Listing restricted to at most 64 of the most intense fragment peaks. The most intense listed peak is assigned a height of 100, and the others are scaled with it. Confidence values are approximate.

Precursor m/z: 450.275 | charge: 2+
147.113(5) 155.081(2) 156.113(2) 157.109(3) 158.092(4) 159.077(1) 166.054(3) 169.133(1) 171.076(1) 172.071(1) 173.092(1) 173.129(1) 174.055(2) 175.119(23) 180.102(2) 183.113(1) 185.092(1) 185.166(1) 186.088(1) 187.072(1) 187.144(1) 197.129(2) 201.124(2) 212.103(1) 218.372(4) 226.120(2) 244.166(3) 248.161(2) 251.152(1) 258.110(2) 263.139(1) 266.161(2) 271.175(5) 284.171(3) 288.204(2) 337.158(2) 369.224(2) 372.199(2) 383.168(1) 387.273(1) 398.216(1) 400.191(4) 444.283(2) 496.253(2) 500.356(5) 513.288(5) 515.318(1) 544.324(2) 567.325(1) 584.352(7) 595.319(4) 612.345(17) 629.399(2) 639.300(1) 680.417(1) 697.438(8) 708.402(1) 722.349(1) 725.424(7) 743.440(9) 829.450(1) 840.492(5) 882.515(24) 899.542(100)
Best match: RNELVIR, 0.99
Chemical formula: C38H70N14O11 | Bonds covered: 6 of 6 | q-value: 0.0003 | Protein: Glucose-6-phosphate 1-dehydrogenase (G6PD, P11413) | Location: 387-393 | Protein's organism: Homo sapiens | Measured neutral mass: 898.535 Da | Stretches of unproven order: none
Peak labels: 157.109 y(1)-H2O; 158.092 y(1)-NH3; 175.119 y(1); 271.175 y(2)-NH3; 288.204 y(2); 372.199 a(3); 383.168 b(3)-NH3; 387.273 y(3); 400.191 b(3); 496.253 b(4)-NH3; 500.356 y(4); 513.288 b(4); 584.352 a(5); 595.319 b(5)-NH3; 612.345 b(5); 629.399 y(5); 697.438 a(6); 708.402 b(6)-NH3; 725.424 b(6); 743.440 y(6); 899.542 parent

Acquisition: This sample is of Homo sapiens origin. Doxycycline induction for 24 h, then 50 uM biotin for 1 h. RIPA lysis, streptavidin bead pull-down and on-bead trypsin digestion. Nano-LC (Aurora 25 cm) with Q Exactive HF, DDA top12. Sample conditions: material: cells; extract: streptavidin pull-down of biotinylated proteins. Proteins were proteolysed with trypsin. MS/MS acquired on Q Exactive HF. The software merged each recognised isotope cluster into one peak at charge 1.